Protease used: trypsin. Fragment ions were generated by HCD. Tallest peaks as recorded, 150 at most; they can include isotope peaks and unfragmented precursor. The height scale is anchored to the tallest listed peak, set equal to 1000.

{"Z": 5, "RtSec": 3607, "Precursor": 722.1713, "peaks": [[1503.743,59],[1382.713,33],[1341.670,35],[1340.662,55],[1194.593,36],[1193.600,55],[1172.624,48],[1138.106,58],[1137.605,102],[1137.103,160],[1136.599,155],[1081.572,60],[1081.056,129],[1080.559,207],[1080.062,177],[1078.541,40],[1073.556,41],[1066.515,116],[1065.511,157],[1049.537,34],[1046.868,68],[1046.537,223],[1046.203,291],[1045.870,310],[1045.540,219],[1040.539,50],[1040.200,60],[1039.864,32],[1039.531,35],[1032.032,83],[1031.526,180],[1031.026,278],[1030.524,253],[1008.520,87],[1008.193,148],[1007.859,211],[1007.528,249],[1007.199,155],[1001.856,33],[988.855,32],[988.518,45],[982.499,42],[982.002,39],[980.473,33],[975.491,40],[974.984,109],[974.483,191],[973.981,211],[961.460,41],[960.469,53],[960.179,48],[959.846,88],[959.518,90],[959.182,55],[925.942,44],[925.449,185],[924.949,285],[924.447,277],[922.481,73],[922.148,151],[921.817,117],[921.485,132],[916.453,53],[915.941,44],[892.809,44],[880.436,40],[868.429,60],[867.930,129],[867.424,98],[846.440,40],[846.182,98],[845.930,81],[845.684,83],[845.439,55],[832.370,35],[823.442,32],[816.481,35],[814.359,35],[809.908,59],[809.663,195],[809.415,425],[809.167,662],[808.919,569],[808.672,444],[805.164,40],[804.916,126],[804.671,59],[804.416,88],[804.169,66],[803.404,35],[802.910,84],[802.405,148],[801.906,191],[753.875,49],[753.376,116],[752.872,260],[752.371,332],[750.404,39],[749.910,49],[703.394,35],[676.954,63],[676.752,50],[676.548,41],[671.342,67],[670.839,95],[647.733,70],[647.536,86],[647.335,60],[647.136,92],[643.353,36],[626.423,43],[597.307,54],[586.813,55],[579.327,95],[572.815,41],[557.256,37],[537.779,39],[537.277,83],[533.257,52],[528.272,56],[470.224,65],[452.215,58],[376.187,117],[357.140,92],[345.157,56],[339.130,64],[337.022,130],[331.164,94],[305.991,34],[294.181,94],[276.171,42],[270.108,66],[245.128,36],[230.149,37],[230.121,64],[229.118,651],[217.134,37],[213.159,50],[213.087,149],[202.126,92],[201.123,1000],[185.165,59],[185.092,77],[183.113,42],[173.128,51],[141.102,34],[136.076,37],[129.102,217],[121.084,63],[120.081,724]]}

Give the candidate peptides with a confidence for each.
DLFPDGSISSSTKLVLVNMVYFKGQWDREFK
Estimated probability: 99%

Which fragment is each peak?
* 294.181 = y2
* 579.327 = y4
* 880.436 = y6
* 1065.511 = y8
* 533.257 = y8++
* 1193.600 = y9
* 597.307 = y9++
* 1340.662 = y10
* 670.839 = y10++
* 1503.743 = y11
* 752.371 = y11++
* 801.906 = y12++
* 867.424 = y13++
* 924.447 = y14++
* 973.981 = y15++
* 1030.524 = y16++
* 1080.062 = y17++
* 1136.599 = y18++
* 921.485 = y23+++
* 959.182 = y24+++
* 1007.199 = y26+++
* 1045.540 = y27+++
* 647.136 = y28^5
* 676.548 = y29^5
* 229.118 = b2
* 376.187 = b3
* 129.102 = y1-H2O
* 276.171 = y2-H2O
* 915.941 = y14-NH3++
* 201.123 = a2
* 185.092 = PD-CO internal
* 185.165 = LV-CO internal
* 213.087 = PD internal
* 213.159 = LV internal
* 217.134 = FP-CO internal
* 230.149 = TK internal
* 245.128 = FP internal
* 270.108 = PDG internal
* 345.157 = VNM internal
* 357.140 = PDGS internal
* 470.224 = PDGSI internal
* 557.256 = PDGSIS internal
* 120.081 = imm F
* 136.076 = imm Y
* 121.084 = imm F 13C
* 202.126 = a2 13C
* 230.121 = b2 13C
* 647.335 = y28^5 13C
* 647.536 = y28^5 13C2
* 647.733 = y28^5 13C3
* 671.342 = y10++ 13C
* 676.752 = y29^5 13C
* 676.954 = y29^5 13C2
* 752.872 = y11++ 13C
* 753.376 = y11++ 13C2
* 753.875 = y11++ 13C3
* 802.405 = y12++ 13C
* 802.910 = y12++ 13C2
* 867.930 = y13++ 13C
* 868.429 = y13++ 13C2
* 921.817 = y23+++ 13C
* 922.148 = y23+++ 13C2
* 922.481 = y23+++ 13C3
* 924.949 = y14++ 13C
* 925.449 = y14++ 13C2
* 925.942 = y14++ 13C3
* 959.518 = y24+++ 13C
* 959.846 = y24+++ 13C2
* 960.179 = y24+++ 13C3
* 974.483 = y15++ 13C
* 974.984 = y15++ 13C2
* 975.491 = y15++ 13C3
* 1007.528 = y26+++ 13C
* 1007.859 = y26+++ 13C2
* 1008.193 = y26+++ 13C3
* 1031.026 = y16++ 13C
* 1031.526 = y16++ 13C2
* 1032.032 = y16++ 13C3
* 1045.870 = y27+++ 13C
* 1046.203 = y27+++ 13C2
* 1046.537 = y27+++ 13C3
* 1066.515 = y8 13C
* 1080.559 = y17++ 13C
* 1081.056 = y17++ 13C2
* 1137.103 = y18++ 13C
* 1137.605 = y18++ 13C2
* 1138.106 = y18++ 13C3
* 1341.670 = y10 13C